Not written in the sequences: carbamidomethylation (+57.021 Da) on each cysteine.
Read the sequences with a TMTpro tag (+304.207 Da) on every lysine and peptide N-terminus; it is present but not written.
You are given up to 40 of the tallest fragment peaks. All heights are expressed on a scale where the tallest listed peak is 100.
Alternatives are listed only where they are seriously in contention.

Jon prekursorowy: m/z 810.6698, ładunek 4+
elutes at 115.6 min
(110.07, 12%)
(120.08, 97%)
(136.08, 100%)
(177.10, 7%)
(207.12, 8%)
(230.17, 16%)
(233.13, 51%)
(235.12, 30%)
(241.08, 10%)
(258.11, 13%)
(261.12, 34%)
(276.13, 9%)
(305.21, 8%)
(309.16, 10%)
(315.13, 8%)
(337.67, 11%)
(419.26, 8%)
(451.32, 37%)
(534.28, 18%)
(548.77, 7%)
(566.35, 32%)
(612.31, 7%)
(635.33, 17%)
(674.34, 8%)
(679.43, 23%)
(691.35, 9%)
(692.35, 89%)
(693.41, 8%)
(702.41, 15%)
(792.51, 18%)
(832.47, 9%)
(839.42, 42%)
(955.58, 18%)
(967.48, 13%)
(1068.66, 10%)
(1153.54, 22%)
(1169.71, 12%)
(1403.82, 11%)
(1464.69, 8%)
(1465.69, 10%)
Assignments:
- y1+ +K, 451.32
- y2+ +D, 566.35
- y3+ +L, 679.43
- y4+ +L, 792.51
- y5+ +Y, 955.58
- y6+ +L, 1068.66
- y7+ +T, 1169.71
- y9+ +PH, 1403.82
- y9++, 702.41
- y11++ +PY, 832.47
- b1+ +N, 419.26
- b2+ +D, 534.28
- b3+ +T, 635.33
- b4+ +G, 692.35
- b5+ +F, 839.42
- b6+ +Q, 967.48
- b8+ +EG, 1153.54
- y9-H2O++, 693.41
- b4-H2O+, 674.34
- internal PH-CO, 207.12
- internal YP-CO, 233.13
- internal PH, 235.12
- internal QE, 258.11
- internal YP, 261.12
- internal FQ, 276.13
- internal QEG, 315.13
- internal PHTLY, 612.31
- imm(H), 110.07
- imm(F), 120.08
- imm(Y), 136.08
- intact tag, 305.21
Suggested sequence: NDTGFQEGYPYPYPHTLYLLDK - 99%
Mass error: +0.9 ppm
Cleavages seen: 16 of 21
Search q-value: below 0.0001
Protein match: Large ribosomal subunit protein mL37 (MRPL37, Q9BZE1)
Protein's organism: Homo sapiens
Observed mass: 3238.650 Da

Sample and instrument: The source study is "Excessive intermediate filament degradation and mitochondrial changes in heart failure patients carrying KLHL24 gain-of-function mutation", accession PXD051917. Organism: Homo sapiens. The proteins had been digested by trypsin. Instrument = Orbitrap Exploris 480; fragmentation = HCD.